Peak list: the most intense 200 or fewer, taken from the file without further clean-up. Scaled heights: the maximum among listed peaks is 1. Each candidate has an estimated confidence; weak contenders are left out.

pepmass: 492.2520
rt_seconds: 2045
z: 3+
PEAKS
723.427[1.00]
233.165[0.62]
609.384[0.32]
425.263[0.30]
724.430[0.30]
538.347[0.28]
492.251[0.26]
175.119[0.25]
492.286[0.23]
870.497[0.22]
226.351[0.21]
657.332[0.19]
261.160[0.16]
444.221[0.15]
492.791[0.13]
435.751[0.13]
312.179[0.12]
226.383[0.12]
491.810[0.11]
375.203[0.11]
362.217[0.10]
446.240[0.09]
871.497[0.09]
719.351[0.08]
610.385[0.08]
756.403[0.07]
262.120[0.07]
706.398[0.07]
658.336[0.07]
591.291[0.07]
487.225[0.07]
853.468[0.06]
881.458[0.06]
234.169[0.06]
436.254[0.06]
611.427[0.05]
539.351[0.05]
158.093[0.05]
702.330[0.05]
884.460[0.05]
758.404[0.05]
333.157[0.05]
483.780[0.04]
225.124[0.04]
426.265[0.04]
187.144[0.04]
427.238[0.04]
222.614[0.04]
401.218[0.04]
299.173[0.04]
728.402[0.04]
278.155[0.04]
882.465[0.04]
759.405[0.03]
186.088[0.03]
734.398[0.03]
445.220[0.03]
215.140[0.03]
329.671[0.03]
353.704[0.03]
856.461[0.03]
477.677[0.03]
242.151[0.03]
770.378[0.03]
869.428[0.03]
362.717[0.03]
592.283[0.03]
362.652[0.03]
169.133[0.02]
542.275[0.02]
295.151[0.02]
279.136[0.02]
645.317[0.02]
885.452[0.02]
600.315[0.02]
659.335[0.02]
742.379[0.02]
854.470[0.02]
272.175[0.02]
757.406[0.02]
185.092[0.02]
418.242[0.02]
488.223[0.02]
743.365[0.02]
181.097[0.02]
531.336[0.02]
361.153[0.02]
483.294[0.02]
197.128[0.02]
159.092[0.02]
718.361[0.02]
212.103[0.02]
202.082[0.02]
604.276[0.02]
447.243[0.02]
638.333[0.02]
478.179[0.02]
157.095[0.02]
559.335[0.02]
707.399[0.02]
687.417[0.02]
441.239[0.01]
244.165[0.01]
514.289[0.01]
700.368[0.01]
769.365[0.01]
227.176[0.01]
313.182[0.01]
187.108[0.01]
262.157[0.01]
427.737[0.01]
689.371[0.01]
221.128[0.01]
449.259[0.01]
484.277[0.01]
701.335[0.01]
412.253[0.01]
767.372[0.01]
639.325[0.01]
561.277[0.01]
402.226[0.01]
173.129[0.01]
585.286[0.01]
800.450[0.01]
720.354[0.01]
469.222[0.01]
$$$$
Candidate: RSQDLGVQFPGDR (confidence 0.99)
Elemental formula: C62H99N21O21
Monoisotopic mass: 1473.7324 Da
Precursor error: +1.2 ppm
Bond coverage: 7 of 12
Protein match: Protein capicua homolog (CIC, Q96RK0)
Location: 226-238
Protein's organism: Homo sapiens
Precursor neutral mass: 1473.734 Da
Peak labels: y1-NH3 = 158.093, y1 = 175.119, y4++ = 222.614, y4 = 444.221, y4 13C = 445.220, b4-H2O = 469.222, b4 = 487.225, parent+++ = 492.251, y5 = 591.291, b5 = 600.315, b6-H2O = 639.325, b6 = 657.332, b6 13C = 658.336, b6 13C2 = 659.335, y6-H2O = 701.335, y6-NH3 = 702.330, y6 = 719.351, y6 13C = 720.354, a7 = 728.402, b7 = 756.403, b7 13C = 757.406, a8 = 856.461, b8 = 884.460
Another precursor seems to contribute: LFNAIIHR, charge 2, m/z 492.29; its peaks: b2 = 261.160, y2 = 312.179, b3 = 375.203, y3 = 425.263, b4 = 446.240, y4 = 538.347, y5 = 609.384, y6 = 723.427, y7 = 870.497

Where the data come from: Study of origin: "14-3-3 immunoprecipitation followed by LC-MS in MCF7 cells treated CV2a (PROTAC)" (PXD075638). The sample analysed here came from Homo sapiens. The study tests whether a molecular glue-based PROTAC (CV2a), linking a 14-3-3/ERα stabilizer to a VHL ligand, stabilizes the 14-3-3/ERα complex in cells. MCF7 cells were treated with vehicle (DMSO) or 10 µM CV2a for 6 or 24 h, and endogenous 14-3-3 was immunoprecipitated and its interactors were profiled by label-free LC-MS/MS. Sample details: strain: MCF7; material: cells; extract: pan-14-3-3 immunoprecipitation. Proteins were cut into peptides with trypsin. MS/MS on Orbitrap Exploris 480, fragmentation by HCD.